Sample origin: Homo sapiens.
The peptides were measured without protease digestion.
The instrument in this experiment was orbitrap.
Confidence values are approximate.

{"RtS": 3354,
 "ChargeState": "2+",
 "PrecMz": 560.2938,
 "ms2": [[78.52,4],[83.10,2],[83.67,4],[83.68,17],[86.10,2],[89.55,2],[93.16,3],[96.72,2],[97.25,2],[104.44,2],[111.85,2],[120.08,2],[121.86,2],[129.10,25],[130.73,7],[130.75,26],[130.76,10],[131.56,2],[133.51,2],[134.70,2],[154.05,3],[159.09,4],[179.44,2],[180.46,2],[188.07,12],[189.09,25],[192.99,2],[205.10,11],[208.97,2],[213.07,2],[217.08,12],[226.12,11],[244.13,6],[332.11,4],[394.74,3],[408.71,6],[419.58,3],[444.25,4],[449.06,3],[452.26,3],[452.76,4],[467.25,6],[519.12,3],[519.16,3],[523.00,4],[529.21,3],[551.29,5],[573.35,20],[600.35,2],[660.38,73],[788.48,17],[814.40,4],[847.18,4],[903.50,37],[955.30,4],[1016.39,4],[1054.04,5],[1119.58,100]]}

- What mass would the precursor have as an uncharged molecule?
  1118.573 Da = 2 × (m/z − 1.00728).

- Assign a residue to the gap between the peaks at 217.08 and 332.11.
  Spacing 115.03 -> aspartate (D), residue mass 115.03.

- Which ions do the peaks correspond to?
  y1 = 205.10, y4 = 573.35, y5 = 660.38, y6 = 788.48, y6^2+ = 394.74, y7 = 903.50, y7^2+ = 452.26, b2 = 217.08, b3 = 332.11, b7^2+ = 408.71, a2 = 189.09, precursor-H2O^2+ = 551.29, precursor = 1119.58, internal DK = 244.13, imm L/I = 86.10, imm W = 159.09

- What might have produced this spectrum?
  SEDKSIRVW [secure, 99%]

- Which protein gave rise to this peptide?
  Coatomer subunit alpha (COPA, P53621), residues 268 to 276.

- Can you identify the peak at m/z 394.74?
  You are looking at y6^2+ at m/z 394.74, which corresponds to the last 6 residues (KSIRVW), charge 2+.